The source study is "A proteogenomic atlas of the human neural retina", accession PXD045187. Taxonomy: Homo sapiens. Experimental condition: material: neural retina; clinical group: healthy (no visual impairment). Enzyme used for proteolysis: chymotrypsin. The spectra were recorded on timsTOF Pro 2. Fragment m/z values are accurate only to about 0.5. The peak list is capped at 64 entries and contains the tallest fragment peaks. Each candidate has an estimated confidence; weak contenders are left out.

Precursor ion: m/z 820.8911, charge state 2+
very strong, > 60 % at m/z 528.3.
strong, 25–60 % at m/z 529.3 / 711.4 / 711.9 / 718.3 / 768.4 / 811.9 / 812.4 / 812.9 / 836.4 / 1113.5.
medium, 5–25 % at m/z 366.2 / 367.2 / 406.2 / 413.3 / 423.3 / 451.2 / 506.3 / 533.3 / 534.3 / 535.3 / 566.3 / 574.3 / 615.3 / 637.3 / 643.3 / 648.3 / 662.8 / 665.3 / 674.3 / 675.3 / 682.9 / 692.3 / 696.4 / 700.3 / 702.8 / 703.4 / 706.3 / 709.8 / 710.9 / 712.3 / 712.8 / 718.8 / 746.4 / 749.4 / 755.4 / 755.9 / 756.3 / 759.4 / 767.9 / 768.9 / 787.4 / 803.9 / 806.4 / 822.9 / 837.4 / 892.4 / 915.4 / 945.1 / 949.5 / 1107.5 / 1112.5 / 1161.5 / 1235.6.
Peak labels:
| m/z | ion |
|---|---|
| 533.3 | y5 |
| 648.3 | y6 +D |
| 749.4 | y7 +T |
| 836.4 | y8 +S |
| 949.5 | y9 +L |
| 1107.5 | y11 +GT |
| 1235.6 | y13 +GA |
| 710.9 | y15 2+ +GQ |
| 406.2 | b4 |
| 534.3 | b6 +GA |
| 692.3 | b8 +GT |
| 892.4 | b10 +LS |
| 711.9 | b15 2+ |
| 755.4 | b16 2+ +S |
| 1161.5 | y12-NH3 |
| 574.3 | b7-NH3 |
| 674.3 | b8-H2O |
| 787.4 | b9-H2O |
| 506.3 | a6 |
| 811.9 | prec-H2O 2+ |
| 535.3 | b6 13C |
| 837.4 | y8 13C |
Assignment: GYGQGAGTLSTDKGESL
Estimated probability: 0.99
PTMs: none
Molecular formula: C68H109N19O28
Matched intensity: 36%
Cleavages seen: 10 of 16
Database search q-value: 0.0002
Residues the ladder does not order: G1-Y2, G3-Q4, G5-A6, G7-T8, K13-E15